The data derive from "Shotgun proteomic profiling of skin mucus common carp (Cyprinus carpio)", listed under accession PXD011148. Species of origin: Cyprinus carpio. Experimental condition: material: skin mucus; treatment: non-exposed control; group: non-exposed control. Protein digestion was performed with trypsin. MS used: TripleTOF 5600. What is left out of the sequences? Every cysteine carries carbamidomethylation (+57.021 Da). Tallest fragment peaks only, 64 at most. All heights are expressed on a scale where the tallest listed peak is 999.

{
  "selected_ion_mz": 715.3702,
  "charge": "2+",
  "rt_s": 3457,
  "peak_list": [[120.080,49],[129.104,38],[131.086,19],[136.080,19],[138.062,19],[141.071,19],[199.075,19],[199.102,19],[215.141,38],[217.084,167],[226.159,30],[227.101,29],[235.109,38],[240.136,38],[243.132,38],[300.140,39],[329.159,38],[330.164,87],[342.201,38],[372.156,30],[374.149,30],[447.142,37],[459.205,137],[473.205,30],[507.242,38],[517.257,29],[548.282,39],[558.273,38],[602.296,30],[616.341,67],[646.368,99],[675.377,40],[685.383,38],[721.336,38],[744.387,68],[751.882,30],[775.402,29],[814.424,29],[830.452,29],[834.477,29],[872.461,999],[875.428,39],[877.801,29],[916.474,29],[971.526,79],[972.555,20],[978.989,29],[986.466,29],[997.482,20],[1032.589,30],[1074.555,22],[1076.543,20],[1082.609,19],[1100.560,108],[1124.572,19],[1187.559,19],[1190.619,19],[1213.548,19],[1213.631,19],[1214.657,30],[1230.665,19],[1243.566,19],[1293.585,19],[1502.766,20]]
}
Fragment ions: 646.368 (y6), 775.402 (y7 +E), 872.461 (y8 +P), 971.526 (y9 +V), 1100.560 (y10 +E), 1213.631 (y11 +I), 217.084 (b2 +SE), 330.164 (b3 +I), 459.205 (b4 +E), 558.273 (b5 +V), 227.101 (internal PE), 243.132 (internal EI), 342.201 (internal IEV), 120.080 (F immonium)
Interpretation: SEIEVPEAFGPVR
ID confidence: 0.50
Next best: SELEVPEAFGPVR, 0.50
Observed mass: 1428.726 Da